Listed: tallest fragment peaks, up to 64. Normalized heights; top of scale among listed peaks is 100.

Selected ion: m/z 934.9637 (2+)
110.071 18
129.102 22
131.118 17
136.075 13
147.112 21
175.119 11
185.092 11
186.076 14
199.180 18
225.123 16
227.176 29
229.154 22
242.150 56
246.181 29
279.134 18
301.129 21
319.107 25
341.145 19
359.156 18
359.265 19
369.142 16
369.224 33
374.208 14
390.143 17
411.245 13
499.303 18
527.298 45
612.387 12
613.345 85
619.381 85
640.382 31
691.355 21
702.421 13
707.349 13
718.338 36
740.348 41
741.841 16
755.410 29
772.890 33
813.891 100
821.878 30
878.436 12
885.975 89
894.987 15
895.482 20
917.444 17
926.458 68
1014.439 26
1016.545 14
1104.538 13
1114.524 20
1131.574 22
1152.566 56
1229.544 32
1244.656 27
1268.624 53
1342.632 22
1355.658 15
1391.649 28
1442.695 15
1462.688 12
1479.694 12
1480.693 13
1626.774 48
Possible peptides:
- IIYHLDGQET[Phospho]PYLVK, 99%
Modified residues: phosphorylation on T10 | Calculated mass: 1867.9121 Da | Precursor mass error: +0.4 ppm | Intensity explained: 54% | Cleavages seen: 9 of 14 | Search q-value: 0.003 | Protein: Segment polarity protein dishevelled homolog DVL-3 (DVL3, Q92997) | Species: Homo sapiens
Assigned peaks: 110.07 -> imm H, 129.10 -> y1-H2O, 136.08 -> imm Y, 147.11 -> y1, 199.18 -> a2, 227.18 -> b2, 229.15 -> y2-NH3, 246.18 -> y2, 301.13 -> YH internal, 359.27 -> y3, 374.21 -> PYL internal, 499.30 -> a4, 527.30 -> b4, 612.39 -> a5, 619.38 -> y5, 640.38 -> b5, 691.36 -> y12-H3PO4 2+, 702.42 -> y6-H3PO4, 740.35 -> y12 2+, 755.41 -> b6, 772.89 -> y13-H3PO4 2+, 821.88 -> y13 2+, 885.98 -> precursor-H3PO4 2+, 926.46 -> precursor-NH3 2+, 1016.55 -> y9-H3PO4, 1114.52 -> y9, 1131.57 -> y10-H3PO4, 1152.57 -> b10-H3PO4, 1229.54 -> y10, 1244.66 -> y11-H3PO4, 1342.63 -> y11, 1479.69 -> y12, 1480.69 -> y12 M+1

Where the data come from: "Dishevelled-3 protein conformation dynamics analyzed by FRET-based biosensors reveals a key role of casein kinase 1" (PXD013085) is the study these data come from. The sample was sourced from Homo sapiens. The digest was prepared with trypsin. The fragmentation method was HCD.